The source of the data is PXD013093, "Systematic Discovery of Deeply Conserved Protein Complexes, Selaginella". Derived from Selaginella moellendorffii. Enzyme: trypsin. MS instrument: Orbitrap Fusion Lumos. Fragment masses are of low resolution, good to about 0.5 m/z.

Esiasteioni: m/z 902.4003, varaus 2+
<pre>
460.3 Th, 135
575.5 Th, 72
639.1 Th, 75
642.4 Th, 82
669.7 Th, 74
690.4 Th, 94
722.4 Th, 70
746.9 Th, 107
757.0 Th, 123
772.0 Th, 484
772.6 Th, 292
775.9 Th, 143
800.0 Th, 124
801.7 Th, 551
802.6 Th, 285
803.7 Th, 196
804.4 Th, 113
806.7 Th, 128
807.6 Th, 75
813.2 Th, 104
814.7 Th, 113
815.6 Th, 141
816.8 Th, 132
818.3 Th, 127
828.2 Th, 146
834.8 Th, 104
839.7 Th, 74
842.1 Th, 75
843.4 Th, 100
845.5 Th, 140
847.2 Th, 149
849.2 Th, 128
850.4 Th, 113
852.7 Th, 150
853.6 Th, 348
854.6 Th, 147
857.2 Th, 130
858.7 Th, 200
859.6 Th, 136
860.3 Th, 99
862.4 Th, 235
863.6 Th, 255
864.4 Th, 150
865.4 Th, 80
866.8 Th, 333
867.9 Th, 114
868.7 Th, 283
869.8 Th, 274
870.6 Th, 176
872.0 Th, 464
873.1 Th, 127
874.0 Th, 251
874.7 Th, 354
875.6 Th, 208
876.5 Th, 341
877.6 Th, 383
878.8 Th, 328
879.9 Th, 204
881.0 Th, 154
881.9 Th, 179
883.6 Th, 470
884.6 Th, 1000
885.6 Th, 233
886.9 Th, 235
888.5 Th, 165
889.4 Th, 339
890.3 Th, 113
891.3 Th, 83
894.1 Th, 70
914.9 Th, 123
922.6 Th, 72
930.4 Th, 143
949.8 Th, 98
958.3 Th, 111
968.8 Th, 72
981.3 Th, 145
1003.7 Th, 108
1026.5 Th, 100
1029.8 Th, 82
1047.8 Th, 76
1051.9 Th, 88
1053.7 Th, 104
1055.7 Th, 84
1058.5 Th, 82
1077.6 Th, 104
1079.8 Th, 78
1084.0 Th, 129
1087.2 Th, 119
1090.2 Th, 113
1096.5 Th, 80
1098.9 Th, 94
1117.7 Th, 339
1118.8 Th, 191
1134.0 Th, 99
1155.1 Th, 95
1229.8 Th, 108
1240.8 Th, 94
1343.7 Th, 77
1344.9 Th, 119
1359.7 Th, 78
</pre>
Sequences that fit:
1. SSSPNDVNEALDDPESK	almost certain
Chemical formula: C72H114N20O34
Matched intensity: 19%
Precursor neutral mass: 1802.786 Da
Explained peaks: y4+ 460.3, y5+ 575.5, b7-H2O+ 669.7, y6+ 690.4, y14++ 772.0, b8+ 801.7, b8+ isotope 802.6, y8+ 874.7, y8+ isotope 875.6, b9+ 930.4, y9+ 1003.7, y10+ 1117.7, y10+ isotope 1118.8, b12+ 1229.8, b13+ 1344.9